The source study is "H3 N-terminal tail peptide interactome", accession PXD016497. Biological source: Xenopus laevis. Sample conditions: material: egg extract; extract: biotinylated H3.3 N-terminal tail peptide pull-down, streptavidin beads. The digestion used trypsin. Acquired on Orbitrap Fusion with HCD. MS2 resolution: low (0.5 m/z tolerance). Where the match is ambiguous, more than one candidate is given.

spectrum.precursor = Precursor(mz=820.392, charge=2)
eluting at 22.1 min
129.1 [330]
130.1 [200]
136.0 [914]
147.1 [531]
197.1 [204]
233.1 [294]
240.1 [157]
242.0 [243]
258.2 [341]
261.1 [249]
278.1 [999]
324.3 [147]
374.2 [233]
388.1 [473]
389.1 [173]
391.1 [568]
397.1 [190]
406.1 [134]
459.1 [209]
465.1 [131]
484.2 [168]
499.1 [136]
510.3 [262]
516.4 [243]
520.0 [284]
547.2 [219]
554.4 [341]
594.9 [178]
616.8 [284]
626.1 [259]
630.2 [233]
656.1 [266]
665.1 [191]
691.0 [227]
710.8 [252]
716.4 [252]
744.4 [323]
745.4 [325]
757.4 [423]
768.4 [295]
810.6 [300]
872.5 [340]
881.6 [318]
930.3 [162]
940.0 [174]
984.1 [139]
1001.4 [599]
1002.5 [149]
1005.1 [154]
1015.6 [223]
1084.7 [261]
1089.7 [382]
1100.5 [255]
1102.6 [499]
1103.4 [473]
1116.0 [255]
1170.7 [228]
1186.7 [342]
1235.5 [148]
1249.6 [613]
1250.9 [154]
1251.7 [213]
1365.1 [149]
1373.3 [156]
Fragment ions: [(129.1, "y1-H2O"), (147.1, "y1"), (258.2, "y2-NH3"), (261.1, "b2-NH3"), (278.1, "b2"), (374.2, "b3-NH3"), (388.1, "y3"), (389.1, "y3 isotope"), (391.1, "b3"), (510.3, "a4"), (516.4, "y5"), (744.4, "y7"), (768.4, "b6"), (872.5, "y8"), (1001.4, "y9"), (1002.5, "y9 isotope"), (1102.6, "y10"), (1235.5, "b11-NH3"), (1249.6, "y11")]
Shortlist:
* YNLM(+15.99)TEQNNGAIQK [almost certain, 99%]
Mods: oxidation on M4 | Formula: C68H110N20O25S | Matched intensity: 40% | Measured neutral mass: 1638.769 Da | Order not fixed by the main ion series: Y1-N2, G10-A11, I12-Q13